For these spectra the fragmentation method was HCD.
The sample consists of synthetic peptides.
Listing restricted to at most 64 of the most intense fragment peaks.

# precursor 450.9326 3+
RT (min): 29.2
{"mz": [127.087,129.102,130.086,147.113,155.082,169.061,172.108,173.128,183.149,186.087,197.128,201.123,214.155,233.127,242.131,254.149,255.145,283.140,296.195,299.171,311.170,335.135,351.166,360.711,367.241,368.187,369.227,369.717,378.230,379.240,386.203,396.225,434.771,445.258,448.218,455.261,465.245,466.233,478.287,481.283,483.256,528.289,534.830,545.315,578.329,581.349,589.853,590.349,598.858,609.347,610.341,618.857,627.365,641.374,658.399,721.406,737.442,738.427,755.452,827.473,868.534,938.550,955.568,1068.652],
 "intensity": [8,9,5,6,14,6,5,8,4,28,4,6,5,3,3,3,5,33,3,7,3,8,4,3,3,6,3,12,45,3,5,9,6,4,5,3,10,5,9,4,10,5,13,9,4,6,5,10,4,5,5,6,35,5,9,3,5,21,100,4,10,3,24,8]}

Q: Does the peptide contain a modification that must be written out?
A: None.

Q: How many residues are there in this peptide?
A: It contains 12 residues.

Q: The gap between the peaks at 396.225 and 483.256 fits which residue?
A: The gap equals 87.031 and corresponds to serine (S), which has a residue mass of 87.032.

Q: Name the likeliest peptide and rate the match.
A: PGQLSLPIRNQK
Estimated probability: 0.99
Also possible: n/a

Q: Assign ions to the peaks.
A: a2 = 127.087 | y1-H2O = 129.102 | y1-NH3 = 130.086 | y1 = 147.113 | b2 = 155.082 | internal LS-CO = 173.128 | internal GQ = 186.087 | internal LS = 201.123 | a3 = 255.145 | b3 = 283.140 | internal GQL = 299.171 | y6-NH3++ = 369.717 | y6++ = 378.230 | internal GQLS = 386.203 | b4 = 396.225 | y7++ = 434.771 | parent-NH3+++ = 445.258 | a5 = 455.261 | b5-H2O = 465.245 | b5-NH3 = 466.233 | y8++ = 478.287 | b5 = 483.256 | y4-NH3 = 528.289 | y9++ = 534.830 | y4 = 545.315 | b6-H2O = 578.329 | y10-H2O++ = 589.853 | y10-NH3++ = 590.349 | y10++ = 598.858 | internal PIRNQ = 609.347 | y11-NH3++ = 618.857 | y11++ = 627.365 | y5-NH3 = 641.374 | y5 = 658.399 | y6-NH3 = 738.427 | y6 = 755.452 | y7 = 868.534 | y8-NH3 = 938.550 | y8 = 955.568 | y9 = 1068.652

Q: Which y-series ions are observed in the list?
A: y1, y4, y5, y6, y7, y8, y9, y10 and y11.

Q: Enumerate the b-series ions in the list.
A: b2, b3, b4 and b5.

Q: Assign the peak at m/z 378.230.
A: The ion observed at m/z 378.230 is y6++. It represents the last 6 residues (PIRNQK), charge 2+.

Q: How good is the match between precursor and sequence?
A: The error is -1.5 ppm, given a calculated m/z of 450.9333.